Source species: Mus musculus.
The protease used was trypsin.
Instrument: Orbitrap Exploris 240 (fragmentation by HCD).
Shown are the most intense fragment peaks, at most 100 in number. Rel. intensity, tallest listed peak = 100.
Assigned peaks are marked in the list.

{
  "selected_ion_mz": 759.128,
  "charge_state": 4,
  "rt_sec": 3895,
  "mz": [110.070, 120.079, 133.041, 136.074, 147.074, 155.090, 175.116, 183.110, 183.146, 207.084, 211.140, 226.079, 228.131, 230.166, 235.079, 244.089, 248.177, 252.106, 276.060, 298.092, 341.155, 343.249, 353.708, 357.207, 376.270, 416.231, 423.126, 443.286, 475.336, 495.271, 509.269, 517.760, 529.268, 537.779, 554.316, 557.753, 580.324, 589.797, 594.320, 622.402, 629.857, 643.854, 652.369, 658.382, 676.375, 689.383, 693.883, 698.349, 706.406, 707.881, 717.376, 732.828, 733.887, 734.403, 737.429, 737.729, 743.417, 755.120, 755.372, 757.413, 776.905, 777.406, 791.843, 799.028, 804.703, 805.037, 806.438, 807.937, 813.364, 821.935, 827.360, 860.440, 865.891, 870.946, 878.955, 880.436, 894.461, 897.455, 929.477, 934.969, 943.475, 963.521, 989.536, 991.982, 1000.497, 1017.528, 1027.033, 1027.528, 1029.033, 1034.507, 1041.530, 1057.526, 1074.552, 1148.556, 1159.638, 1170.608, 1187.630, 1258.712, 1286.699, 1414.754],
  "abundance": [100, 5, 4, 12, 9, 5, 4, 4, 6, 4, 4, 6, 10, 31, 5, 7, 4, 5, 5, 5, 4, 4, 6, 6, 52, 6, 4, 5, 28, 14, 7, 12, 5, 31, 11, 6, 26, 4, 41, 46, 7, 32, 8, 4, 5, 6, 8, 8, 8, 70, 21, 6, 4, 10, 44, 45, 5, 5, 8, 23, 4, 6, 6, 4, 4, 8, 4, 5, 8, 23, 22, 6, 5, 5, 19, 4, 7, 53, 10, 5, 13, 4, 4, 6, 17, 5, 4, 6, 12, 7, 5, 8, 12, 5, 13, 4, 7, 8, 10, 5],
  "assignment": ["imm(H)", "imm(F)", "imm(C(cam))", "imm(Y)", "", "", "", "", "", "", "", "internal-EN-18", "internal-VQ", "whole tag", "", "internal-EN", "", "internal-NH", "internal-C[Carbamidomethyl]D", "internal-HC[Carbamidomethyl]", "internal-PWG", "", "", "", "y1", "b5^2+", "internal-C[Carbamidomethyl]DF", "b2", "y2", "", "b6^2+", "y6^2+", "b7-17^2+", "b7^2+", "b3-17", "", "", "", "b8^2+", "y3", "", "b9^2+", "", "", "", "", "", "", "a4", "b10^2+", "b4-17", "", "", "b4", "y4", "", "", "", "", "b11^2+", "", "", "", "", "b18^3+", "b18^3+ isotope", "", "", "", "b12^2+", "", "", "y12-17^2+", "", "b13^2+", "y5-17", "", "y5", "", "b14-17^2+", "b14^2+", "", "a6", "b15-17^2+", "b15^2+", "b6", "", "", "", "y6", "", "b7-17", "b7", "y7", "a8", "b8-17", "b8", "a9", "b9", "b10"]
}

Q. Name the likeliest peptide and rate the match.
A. [TMT6plex]-GRQYPWGIVQVENENHC[Carbamidomethyl]DFVK[TMT6plex], 0.99

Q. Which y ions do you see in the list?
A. y1, y2, y3, y4, y5, y6 and y7.

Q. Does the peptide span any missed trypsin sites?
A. Yes, 1: after R2.

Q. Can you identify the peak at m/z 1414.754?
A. m/z 1414.754 is identified as b10, representing the first 10 residues (GRQYPWGIVQ), charge 1+.